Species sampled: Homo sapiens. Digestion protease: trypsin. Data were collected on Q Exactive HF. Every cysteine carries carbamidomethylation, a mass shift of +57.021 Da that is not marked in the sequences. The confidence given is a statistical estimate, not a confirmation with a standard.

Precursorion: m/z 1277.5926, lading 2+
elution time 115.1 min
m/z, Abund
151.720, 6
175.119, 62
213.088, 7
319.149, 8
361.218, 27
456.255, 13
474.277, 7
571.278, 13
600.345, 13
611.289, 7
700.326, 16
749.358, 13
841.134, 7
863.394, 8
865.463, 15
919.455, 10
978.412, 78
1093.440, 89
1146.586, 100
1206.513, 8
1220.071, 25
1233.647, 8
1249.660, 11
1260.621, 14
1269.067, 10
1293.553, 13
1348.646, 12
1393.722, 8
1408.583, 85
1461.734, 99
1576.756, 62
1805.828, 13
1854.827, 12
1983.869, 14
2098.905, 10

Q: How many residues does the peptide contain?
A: The peptide has 22 residues.

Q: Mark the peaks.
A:
- y1, 175.119
- y3, 361.218
- y6, 749.358
- y8, 919.455
- y10, 1146.586
- y12, 1348.646
- y13, 1461.734
- y14, 1576.756
- y16, 1854.827
- y17, 1983.869
- y18, 2098.905
- y21++, 1220.071
- b4, 456.255
- b5, 571.278
- b6, 700.326
- b7, 863.394
- b8, 978.412
- b9, 1093.440
- b10, 1206.513
- b11, 1293.553
- b12, 1408.583
- b16, 1805.828
- prec-NH3++, 1269.067

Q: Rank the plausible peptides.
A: DALRDEYDDLSDLNAVQMESVR
How sure: almost certain, 99%

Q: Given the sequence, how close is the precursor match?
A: +2.1 ppm, based on a calculated m/z of 1277.5899.